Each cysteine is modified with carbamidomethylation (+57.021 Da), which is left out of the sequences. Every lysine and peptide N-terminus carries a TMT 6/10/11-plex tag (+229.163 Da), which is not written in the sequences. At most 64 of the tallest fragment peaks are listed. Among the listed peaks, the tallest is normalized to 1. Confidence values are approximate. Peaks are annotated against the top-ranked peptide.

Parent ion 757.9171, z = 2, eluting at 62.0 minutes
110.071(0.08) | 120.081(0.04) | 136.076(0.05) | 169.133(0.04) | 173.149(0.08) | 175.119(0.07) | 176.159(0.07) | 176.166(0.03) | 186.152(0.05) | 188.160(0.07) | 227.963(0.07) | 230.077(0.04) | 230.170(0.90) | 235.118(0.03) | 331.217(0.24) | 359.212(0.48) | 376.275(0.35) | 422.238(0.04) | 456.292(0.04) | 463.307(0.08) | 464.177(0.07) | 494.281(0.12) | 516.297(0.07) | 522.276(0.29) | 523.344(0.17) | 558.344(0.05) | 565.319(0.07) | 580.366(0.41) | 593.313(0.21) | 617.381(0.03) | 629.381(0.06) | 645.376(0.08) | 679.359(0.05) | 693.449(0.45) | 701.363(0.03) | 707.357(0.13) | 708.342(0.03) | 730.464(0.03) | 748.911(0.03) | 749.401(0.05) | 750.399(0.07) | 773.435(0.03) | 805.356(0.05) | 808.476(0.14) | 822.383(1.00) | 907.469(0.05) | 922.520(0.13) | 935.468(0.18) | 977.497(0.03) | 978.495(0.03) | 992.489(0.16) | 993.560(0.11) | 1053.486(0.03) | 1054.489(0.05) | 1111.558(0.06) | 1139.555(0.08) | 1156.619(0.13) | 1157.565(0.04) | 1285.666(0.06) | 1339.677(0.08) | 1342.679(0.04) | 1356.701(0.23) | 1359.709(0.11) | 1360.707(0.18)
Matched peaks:
y1 +K 376.275
y2 +F 523.344
y3 +G 580.366
y4 +I 693.449
y5 +D 808.476
y6 +N 922.520
y7 +A 993.560
y8 +Y 1156.619
b1 +E 359.212
b2 +Y 522.276
b3 +A 593.313
b4 +N 707.357
b5 +D 822.383
b6 +I 935.468
b7 +G 992.489
b8 +F 1139.555
b5-NH3 805.356
a1 331.217
a2 494.281
a3 565.319
a4 679.359
a6 907.469
a8 1111.558
p-H2O++ 748.911
p-NH3++ 749.401
int ND 230.077
int YAND 464.177
imm. F 120.081
imm. Y 136.076
tag ion 230.170
Rank 1: EYANDIGFK [high, 99%]
Mods: only the fixed ones
Theoretical neutral mass: 1513.8182 Da
Precursor error: +0.9 ppm
Backbone bonds with an ion: 8 of 8
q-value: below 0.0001

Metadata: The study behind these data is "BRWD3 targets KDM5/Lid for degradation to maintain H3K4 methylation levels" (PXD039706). The sample comes from Drosophila melanogaster. Experimental condition: material: embryos; time: 18-24 h after egg laying; extract: anti-HA immunoprecipitation; mixed conditions: BRWD3-HA IP and Oregon-R control IP, 3 replicates each. Proteolysis: trypsin. The peptide ions were fragmented by HCD; the mass spectrometer was Orbitrap Fusion.